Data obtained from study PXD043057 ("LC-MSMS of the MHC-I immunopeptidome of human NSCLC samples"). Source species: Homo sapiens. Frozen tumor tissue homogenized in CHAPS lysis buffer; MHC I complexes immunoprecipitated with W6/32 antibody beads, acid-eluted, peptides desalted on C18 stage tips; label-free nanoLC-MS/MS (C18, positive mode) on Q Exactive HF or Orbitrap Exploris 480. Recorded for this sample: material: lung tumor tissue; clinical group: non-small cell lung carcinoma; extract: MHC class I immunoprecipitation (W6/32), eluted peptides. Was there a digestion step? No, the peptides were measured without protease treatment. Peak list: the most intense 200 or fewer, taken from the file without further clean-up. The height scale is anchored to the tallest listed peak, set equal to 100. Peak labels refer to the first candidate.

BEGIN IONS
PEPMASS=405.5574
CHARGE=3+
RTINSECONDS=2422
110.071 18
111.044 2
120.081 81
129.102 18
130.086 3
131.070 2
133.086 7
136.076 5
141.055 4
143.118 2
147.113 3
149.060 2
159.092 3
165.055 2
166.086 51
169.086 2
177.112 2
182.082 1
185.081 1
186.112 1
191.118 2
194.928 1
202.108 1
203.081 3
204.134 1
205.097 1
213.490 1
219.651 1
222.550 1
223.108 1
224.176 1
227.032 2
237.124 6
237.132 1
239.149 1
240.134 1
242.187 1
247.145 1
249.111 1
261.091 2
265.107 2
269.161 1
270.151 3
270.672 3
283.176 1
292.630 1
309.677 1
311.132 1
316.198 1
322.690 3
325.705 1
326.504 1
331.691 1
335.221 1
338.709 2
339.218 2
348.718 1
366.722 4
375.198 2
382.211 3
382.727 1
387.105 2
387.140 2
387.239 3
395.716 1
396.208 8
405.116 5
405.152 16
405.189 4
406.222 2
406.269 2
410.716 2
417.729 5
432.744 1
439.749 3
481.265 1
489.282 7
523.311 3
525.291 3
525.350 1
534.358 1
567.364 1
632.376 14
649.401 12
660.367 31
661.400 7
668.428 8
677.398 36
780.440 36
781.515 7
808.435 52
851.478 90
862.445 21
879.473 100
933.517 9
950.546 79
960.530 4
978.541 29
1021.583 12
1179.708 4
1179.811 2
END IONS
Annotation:
166.086  y(1)+
237.124  y(2)+
270.672  b(4)++
677.398  b(5)+
808.435  b(6)+
879.473  b(7)+
978.541  b(8)+
525.291  b(9)++
523.311  b(4)-NH3+
660.367  b(5)-NH3+
395.716  b(6)-H2O++
396.208  b(6)-NH3++
862.445  b(7)-NH3+
960.530  b(8)-H2O+
481.265  b(8)-NH3++
649.401  a(5)+
780.440  a(6)+
851.478  a(7)+
950.546  a(8)+
110.071  H immonium
120.081  F immonium
Candidates, best first:
  RLRNHMAVAF [99%]
Modified residues: none
Formula: C53H87N19O12S
Monoisotopic mass: 1213.6502 Da
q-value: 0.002
Protein: Cytochrome c oxidase subunit 6C (COX6C, P09669)
Protein positions: 18-27
Organism: Homo sapiens